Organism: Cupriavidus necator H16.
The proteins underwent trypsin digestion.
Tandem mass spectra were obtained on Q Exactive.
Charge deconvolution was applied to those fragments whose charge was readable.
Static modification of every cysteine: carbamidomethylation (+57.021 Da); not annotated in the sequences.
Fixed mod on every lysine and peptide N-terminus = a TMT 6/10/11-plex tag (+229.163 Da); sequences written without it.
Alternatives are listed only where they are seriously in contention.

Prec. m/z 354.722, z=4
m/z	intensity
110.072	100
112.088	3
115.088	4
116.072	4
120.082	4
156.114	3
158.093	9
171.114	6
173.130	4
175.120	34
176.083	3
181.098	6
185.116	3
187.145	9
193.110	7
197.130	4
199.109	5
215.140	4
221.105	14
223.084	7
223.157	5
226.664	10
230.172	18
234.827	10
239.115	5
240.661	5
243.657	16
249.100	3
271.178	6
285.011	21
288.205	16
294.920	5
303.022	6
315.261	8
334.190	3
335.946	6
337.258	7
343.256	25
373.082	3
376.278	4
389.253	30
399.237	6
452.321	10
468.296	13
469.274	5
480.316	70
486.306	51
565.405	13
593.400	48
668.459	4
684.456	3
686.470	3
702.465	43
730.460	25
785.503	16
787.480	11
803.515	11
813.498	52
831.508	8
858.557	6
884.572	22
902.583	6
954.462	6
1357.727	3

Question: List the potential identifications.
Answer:
#1 LHIHTVPTLR 99%

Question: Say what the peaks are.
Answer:
H immonium: 110.072
R-NH3 immonium: 112.088
y(1)-NH3: 158.093
internal PT-CO: 171.114
y(1): 175.120
internal PT-H2O: 181.098
internal TL-CO: 187.145
internal VP: 197.130
internal PT: 199.109
internal TL: 215.140
internal HT-H2O: 221.105
intact tag: 230.172
internal HT: 239.115
b(2)²⁺: 240.661
y(4)²⁺: 243.657
y(2)-NH3: 271.178
y(2): 288.205
a(1): 315.261
b(1): 343.256
y(3): 389.253
a(2): 452.321
y(4)-H2O: 468.296
y(4)-NH3: 469.274
b(2): 480.316
y(4): 486.306
a(3): 565.405
b(3): 593.400
a(4): 702.465
b(4): 730.460
a(5): 803.515
b(5)-H2O: 813.498
b(5): 831.508

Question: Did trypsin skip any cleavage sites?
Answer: No, none.

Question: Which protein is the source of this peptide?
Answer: Ribosome-binding factor A (rbfA, Q0K9C0), residues 85 to 94.